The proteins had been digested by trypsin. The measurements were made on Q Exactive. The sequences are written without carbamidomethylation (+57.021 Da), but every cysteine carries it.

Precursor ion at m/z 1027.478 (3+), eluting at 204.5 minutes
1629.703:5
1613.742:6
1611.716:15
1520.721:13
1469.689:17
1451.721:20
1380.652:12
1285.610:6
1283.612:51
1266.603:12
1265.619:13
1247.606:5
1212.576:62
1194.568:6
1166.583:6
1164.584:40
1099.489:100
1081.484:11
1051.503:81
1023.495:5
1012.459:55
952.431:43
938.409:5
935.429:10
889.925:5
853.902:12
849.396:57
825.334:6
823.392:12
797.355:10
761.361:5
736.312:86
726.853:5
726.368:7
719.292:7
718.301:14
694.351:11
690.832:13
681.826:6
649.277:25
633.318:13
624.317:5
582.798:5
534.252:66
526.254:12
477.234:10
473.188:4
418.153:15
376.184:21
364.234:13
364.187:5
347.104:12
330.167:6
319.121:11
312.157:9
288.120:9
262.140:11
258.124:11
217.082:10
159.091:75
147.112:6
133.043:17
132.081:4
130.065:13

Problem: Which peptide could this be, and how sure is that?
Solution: LIHSQDEEVLTDACWALSYLSDGTNDK
How sure: 0.99

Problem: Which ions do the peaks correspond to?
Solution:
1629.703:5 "y14"
1613.742:6 "unknown"
1611.716:15 "b14"
1520.721:13 "unknown"
1469.689:17 "y13"
1451.721:20 "b13"
1380.652:12 "b12"
1285.610:6 "unknown"
1283.612:51 "y12"
1266.603:12 "y12-NH3"
1265.619:13 "b11"
1247.606:5 "b11-H2O"
1212.576:62 "y11"
1194.568:6 "y11-H2O"
1166.583:6 "unknown"
1164.584:40 "b10"
1099.489:100 "y10"
1081.484:11 "y10-H2O"
1051.503:81 "b9"
1023.495:5 "unknown"
1012.459:55 "y9"
952.431:43 "b8"
938.409:5 "unknown"
935.429:10 "unknown"
889.925:5 "unknown"
853.902:12 "unknown"
849.396:57 "y8"
825.334:6 "unknown"
823.392:12 "b7"
797.355:10 "b14-H2O^2"
761.361:5 "unknown"
736.312:86 "y7"
726.853:5 "unknown"
726.368:7 "unknown"
719.292:7 "y7-NH3"
718.301:14 "y7-H2O"
694.351:11 "b6"
690.832:13 "b12^2"
681.826:6 "b12-H2O^2"
649.277:25 "y6"
633.318:13 "b11^2"
624.317:5 "b11-H2O^2"
582.798:5 "b10^2"
534.252:66 "y5"
526.254:12 "b9^2"
477.234:10 "y4"
473.188:4 "DEEV internal"
418.153:15 "ACW internal"
376.184:21 "y3"
364.234:13 "b3"
364.187:5 "LSY internal"
347.104:12 "DAC internal"
330.167:6 "LTD internal"
319.121:11 "unknown"
312.157:9 "LTD-H2O internal"
288.120:9 "TDA internal"
262.140:11 "y2"
258.124:11 "WA internal"
217.082:10 "TD internal"
159.091:75 "imm. W"
147.112:6 "y1"
133.043:17 "imm. C(cam)"
132.081:4 "unknown"
130.065:13 "unknown"

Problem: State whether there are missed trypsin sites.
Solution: None present.

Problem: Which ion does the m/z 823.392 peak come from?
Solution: The peak at m/z 823.392 comes from b7, that is, the first 7 residues (LIHSQDE), charge 1+.

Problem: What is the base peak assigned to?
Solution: Identity of m/z 1099.489: y10 - the last 10 residues (SYLSDGTNDK), charge 1+.